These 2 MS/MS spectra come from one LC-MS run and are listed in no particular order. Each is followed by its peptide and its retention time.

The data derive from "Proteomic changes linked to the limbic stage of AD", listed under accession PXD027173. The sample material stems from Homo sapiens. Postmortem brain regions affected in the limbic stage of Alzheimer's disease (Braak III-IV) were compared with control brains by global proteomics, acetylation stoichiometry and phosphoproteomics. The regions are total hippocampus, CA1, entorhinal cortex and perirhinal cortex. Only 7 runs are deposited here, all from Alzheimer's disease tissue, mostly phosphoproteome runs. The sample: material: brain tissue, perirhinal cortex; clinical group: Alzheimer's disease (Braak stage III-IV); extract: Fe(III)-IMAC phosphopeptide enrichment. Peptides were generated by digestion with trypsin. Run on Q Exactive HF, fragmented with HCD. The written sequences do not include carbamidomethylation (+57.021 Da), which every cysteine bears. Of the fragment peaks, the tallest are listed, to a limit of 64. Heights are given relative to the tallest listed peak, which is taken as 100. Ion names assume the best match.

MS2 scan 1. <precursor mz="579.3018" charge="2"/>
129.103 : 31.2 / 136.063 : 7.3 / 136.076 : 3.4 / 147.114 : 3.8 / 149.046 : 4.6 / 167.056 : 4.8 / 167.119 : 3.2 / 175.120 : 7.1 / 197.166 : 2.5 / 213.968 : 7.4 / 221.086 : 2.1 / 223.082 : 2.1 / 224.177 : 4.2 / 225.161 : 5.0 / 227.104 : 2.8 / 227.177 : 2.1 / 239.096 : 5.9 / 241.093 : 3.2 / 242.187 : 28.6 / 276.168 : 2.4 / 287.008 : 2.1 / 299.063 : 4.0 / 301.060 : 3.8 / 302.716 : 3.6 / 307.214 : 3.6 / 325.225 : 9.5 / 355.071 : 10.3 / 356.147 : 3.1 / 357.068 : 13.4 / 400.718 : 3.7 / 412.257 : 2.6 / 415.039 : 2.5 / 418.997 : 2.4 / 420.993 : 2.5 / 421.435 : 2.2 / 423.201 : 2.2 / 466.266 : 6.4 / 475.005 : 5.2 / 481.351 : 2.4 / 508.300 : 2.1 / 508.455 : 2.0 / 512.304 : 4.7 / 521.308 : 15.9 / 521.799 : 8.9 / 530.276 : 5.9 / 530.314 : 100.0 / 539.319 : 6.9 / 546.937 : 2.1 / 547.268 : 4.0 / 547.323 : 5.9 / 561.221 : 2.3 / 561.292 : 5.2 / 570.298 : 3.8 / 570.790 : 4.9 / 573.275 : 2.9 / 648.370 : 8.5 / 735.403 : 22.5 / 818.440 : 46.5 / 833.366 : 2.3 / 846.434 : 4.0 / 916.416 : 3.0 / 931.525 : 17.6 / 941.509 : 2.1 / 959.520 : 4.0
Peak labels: 175.120 = y1 | 276.168 = y2 | 547.323 = y5 | 648.370 = y6 | 735.403 = y7 | 916.416 = y8 | 242.187 = b2 | 423.201 = b3 | 818.440 = y8-H3PO4 | 931.525 = y9-H3PO4 | 466.266 = y9-H3PO4++ | 224.177 = b2-H2O | 225.161 = b2-NH3 | 325.225 = b3-H3PO4 | 412.257 = b4-H3PO4 | 530.314 = precursor-H3PO4++ | 570.298 = precursor-H2O++ | 570.790 = precursor-NH3++
Assignment: KLT(ph)STSAITR (0.99)
Retention time: 28.0 min

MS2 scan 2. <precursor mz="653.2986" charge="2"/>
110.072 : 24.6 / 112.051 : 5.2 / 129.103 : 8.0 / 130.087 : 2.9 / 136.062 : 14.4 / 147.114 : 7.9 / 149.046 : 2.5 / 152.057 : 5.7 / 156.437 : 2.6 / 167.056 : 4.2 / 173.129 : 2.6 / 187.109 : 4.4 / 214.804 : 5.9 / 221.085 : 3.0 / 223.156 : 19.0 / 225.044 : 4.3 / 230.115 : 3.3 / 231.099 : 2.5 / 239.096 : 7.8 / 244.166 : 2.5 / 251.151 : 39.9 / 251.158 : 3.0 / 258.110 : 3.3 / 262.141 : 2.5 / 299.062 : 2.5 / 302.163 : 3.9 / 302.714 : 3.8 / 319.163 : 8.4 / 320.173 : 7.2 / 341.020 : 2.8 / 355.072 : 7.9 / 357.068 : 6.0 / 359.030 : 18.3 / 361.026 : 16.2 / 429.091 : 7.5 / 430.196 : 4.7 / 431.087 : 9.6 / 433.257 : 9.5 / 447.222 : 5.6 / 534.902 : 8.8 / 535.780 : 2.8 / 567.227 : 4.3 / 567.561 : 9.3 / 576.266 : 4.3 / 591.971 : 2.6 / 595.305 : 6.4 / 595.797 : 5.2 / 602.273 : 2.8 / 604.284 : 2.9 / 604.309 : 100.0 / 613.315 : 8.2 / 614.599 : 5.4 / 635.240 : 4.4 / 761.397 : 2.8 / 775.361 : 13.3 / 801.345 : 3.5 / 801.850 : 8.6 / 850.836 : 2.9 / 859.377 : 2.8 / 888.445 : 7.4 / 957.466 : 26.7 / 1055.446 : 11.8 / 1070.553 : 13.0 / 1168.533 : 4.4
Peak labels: 147.114 = y1 | 262.141 = y2 | 319.163 = y3 | 447.222 = y4 | 576.266 = y5 | 775.361 = y7 | 888.445 = y8 | 1055.446 = y9 | 1168.533 = y10 | 251.151 = b2 | 602.273 = b5 | 859.377 = b7 | 430.196 = b7++ | 129.103 = y1-H2O | 130.087 = y1-NH3 | 957.466 = y9-H3PO4 | 1070.553 = y10-H3PO4 | 535.780 = y10-H3PO4++ | 320.173 = b3-H3PO4 | 433.257 = b4-H3PO4 | 761.397 = b7-H3PO4 | 223.156 = a2 | 604.309 = precursor-H3PO4++ | 230.115 = int QE-CO | 258.110 = int QE | 110.072 = immonium H
Assignment: HLS(ph)IAQEQGDK (0.99)
Retention time: 29.4 min